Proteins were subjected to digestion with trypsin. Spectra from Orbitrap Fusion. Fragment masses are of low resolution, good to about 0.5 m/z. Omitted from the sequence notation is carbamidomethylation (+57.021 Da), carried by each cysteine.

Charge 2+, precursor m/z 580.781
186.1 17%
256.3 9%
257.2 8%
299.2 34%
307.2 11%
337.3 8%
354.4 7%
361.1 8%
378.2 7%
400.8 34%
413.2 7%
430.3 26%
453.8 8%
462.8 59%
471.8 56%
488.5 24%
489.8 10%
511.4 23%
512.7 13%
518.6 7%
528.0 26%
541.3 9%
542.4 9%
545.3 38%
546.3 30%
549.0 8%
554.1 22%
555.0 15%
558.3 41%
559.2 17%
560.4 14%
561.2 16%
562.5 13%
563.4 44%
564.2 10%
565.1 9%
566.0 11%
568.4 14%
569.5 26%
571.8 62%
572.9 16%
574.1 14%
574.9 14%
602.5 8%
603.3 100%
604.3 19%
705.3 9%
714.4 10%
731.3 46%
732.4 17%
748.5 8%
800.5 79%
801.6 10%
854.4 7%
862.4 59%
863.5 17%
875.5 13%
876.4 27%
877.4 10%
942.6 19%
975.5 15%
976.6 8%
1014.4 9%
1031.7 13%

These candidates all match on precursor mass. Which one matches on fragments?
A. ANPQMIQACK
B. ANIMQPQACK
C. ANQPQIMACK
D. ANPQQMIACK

ANIMQPQACK, candidate B. b and y ions that find a matching peak: 9 for A, 14 for B, 8 for C and 8 for D.

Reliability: 99%
Ion assignments: 307.2 is y2+, 378.2 is y3+, 603.3 is y5+, 731.3 is y6+, 862.4 is y7+, 975.5 is y8+, 488.5 is y8++, 545.3 is y9++, 186.1 is b2+, 299.2 is b3+, 430.3 is b4+, 558.3 is b5+, 854.4 is b8+, 1014.4 is b9+, 361.1 is y3-NH3+, 714.4 is y6-NH3+, 413.2 is b4-NH3+, 541.3 is b5-NH3+, 571.8 is precursor-H2O++, 559.2 is b5+ isotope, 604.3 is y5+ isotope, 732.4 is y6+ isotope, 863.5 is y7+ isotope, 976.6 is y8+ isotope